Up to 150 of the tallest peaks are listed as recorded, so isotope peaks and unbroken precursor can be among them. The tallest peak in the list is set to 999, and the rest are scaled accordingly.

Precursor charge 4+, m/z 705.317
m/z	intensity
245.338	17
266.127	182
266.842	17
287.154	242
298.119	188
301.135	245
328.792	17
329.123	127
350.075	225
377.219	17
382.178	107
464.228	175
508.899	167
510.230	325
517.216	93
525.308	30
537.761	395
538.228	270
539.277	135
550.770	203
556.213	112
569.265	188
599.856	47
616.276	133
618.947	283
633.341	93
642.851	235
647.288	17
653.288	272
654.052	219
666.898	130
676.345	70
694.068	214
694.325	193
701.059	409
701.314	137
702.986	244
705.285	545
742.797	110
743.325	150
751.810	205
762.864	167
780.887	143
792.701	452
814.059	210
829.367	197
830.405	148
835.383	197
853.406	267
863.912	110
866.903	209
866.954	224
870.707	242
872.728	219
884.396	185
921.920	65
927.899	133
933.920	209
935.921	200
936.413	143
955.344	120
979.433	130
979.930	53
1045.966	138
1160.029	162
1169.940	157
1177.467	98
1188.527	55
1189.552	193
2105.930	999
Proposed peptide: WQQGN(deam)VFSC(cam)SVM(ox)HEALHNHYTQK
Estimated probability: 40%
Also possible: WQEGNVFSC(cam)SVM(ox)HEALHNHYTQK (prob. 25%); WQQGN(deam)VFSC(cam)SVMH(ox)EALHNHYTQK (prob. 10%); something else (prob. 25%)
Measured neutral mass: 2817.239 Da
Interpreted peaks (best match): 287.154 a2+, 298.119 b2-NH3+, 464.228 y7++, 508.899 y12+++, 539.277 y4+, 653.288 y16+++, 676.345 y5+, 701.059 p-NH3++++, 701.314 p-NH3++++ isotope, 762.864 y12++, 792.701 y20+++, 835.383 y21+++, 935.921 y15++, 979.433 y16++, 979.930 y16++ isotope, 1160.029 y19++, 1177.467 b10-H2O+, 1188.527 y20++

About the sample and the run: The enzyme used for digestion was trypsin. The instrument was Q Exactive.